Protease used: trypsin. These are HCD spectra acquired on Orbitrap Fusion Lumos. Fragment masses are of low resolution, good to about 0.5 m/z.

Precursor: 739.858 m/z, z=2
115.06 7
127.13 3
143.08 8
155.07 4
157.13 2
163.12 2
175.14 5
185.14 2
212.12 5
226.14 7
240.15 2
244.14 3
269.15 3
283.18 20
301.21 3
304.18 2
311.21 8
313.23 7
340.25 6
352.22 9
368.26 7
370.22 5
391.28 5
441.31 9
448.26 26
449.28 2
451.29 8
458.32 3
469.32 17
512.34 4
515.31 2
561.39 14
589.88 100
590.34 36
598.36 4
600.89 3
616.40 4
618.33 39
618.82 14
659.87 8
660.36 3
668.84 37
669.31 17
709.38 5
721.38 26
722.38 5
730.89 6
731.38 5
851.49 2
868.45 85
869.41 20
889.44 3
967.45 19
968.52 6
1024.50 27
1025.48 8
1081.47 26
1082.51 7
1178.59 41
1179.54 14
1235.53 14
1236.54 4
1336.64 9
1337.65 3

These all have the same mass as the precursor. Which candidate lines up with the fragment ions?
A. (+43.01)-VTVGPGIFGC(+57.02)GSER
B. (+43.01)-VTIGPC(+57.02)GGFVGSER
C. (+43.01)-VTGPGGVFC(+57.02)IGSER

(C)
Matches (b and y ions) = 10 for A, 12 for B and 20 for C.

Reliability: 0.85
Peaks accounted for: 589.88 -> y11 2+, 868.45 -> y7, 1178.59 -> y11, 618.33 -> y12 2+, 668.84 -> y13 2+, 1024.50 -> y9, 721.38 -> y6, 1081.47 -> y10, 448.26 -> y4, 283.18 -> b3-H2O, 869.41 -> y7 iso1, 967.45 -> y8, 1235.53 -> y12, 1179.54 -> y11 iso1, 561.39 -> y5, 1336.64 -> y13, 1025.48 -> y9 iso1, 659.87 -> y13-H2O 2+, 143.08 -> b1, 226.14 -> b2-H2O, 1082.51 -> y10 iso1, 115.06 -> a1, 968.52 -> y8 iso1, 730.89 -> parent-H2O 2+, 175.14 -> y1, 391.28 -> y3, 722.38 -> y6 iso1, 370.22 -> a4, 1236.54 -> y12 iso1, 512.34 -> b6, 1337.65 -> y13 iso1, 301.21 -> b3, 244.14 -> b2, 157.13 -> y1-H2O, 304.18 -> y2, 449.28 -> y4 iso1, 851.49 -> y7-NH3